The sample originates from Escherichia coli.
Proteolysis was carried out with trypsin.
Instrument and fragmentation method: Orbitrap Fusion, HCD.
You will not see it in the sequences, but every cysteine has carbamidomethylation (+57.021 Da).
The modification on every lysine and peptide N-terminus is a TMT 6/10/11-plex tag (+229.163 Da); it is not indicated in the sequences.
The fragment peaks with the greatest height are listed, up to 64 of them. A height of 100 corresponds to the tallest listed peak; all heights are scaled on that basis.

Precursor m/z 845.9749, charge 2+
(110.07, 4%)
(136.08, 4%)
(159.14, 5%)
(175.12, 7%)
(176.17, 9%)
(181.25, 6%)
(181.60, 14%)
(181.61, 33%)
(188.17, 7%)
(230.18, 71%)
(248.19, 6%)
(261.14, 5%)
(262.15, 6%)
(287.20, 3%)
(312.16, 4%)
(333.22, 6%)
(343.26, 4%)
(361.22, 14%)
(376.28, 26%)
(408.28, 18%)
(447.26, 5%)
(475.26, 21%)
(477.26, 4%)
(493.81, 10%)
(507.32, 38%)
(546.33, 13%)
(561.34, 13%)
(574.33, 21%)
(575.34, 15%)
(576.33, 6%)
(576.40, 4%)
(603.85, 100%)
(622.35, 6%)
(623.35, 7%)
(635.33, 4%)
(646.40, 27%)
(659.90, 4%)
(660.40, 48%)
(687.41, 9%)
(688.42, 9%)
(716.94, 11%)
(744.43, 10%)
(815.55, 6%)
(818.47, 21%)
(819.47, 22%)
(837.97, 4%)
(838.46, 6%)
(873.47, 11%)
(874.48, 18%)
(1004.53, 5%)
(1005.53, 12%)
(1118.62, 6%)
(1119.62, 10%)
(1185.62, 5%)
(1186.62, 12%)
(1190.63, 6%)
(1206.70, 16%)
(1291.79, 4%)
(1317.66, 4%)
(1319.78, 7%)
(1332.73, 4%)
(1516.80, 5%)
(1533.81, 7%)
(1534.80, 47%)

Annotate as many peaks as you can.
376.28 y1, 507.32 y2, 622.35 y3, 818.47 y5, 1004.53 y7, 361.22 b1, 475.26 b2, 574.33 b3, 687.41 b4, 744.43 b5, 873.47 b6, 333.22 a1, 447.26 a2, 546.33 a3, 819.47 y5+i

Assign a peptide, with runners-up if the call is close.
MNVLGEPVDMK
Posterior probability: 99%
Other contenders: none found